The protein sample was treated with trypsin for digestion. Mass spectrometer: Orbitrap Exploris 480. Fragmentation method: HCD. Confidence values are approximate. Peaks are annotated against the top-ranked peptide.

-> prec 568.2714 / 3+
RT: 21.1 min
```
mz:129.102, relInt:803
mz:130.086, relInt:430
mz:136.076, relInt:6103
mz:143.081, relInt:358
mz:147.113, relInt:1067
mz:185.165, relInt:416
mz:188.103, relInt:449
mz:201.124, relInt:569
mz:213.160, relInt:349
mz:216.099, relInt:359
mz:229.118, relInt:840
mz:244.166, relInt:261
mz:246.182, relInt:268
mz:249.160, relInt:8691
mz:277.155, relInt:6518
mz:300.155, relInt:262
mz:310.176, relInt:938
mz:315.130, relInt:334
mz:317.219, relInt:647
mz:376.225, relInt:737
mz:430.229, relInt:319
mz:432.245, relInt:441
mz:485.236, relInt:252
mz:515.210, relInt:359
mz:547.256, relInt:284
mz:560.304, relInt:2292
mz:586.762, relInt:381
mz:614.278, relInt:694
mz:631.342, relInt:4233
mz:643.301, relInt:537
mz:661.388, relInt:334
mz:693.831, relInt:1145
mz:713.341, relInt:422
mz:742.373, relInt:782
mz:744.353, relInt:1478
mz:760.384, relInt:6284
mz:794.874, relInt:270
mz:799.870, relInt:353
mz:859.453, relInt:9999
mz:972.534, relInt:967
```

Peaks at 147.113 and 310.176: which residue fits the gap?
Spacing 163.063 -> tyrosine (Y), residue mass 163.063.

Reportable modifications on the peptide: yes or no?
No, none.

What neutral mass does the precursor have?
Neutral mass = 3 × (m/z − 1.00728) = 1701.792 Da.

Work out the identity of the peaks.
129.102 [y1-H2O]; 130.086 [y1-NH3]; 136.076 [Y immonium]; 147.113 [y1]; 188.103 [a2]; 216.099 [b2]; 310.176 [y2]; 586.762 [y9^2+]; 643.301 [y10^2+]; 693.831 [y11^2+]; 744.353 [y12^2+]; 794.874 [y13^2+]

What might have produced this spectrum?
NTTTLDREGFEEYK
Confidence: 99%
Another precursor seems to contribute: YLVEAGADAVK, charge 2, m/z 568.30; its peaks: 246.182 [y2]; 277.155 [b2]; 317.219 [y3]; 376.225 [b3]; 432.245 [y4]; 560.304 [y6]; 631.342 [y7]; 760.384 [y8]; 859.453 [y9]; 972.534 [y10]